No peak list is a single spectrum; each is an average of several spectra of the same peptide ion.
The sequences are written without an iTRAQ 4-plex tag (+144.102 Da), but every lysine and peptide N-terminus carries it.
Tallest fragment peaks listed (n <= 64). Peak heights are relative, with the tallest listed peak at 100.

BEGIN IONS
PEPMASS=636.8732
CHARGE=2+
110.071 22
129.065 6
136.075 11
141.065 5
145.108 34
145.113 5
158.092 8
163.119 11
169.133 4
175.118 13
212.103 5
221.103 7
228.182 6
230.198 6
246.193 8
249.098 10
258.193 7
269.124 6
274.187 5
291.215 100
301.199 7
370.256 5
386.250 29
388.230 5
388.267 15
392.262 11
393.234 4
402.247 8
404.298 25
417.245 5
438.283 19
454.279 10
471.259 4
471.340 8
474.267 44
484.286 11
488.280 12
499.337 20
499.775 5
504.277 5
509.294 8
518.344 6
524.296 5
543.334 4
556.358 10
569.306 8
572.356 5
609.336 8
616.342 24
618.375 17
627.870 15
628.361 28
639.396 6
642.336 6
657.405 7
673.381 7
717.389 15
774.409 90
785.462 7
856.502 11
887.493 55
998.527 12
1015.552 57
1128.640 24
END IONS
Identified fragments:
- y1, 175.118
- y3, 417.245
- y4, 488.280
- y5, 616.342
- y6, 717.389
- y7, 774.409
- y8, 887.493
- y9, 1015.552
- b1, 258.193
- b2, 386.250
- b3, 499.337
- b4, 556.358
- b5, 657.405
- b6, 785.462
- b7, 856.502
- y1-NH3, 158.092
- y4-NH3, 471.259
- y9-NH3, 998.527
- b5-H2O, 639.396
- a1, 230.198
- a3, 471.340
- parent-H2O++, 627.870
- parent-NH3++, 628.361
- cleaved tag, 145.108
Possible peptides:
1) IQIGTQAIER | very strong, 99%
Elemental formula: C52[13C]3H97N16[15N]O17
Matched intensity: 50%
Bonds covered: 8 of 9
Residues whose order the peaks leave open: I8-E9

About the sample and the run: Taxon: Plasmodium falciparum. Fragmentation method: HCD.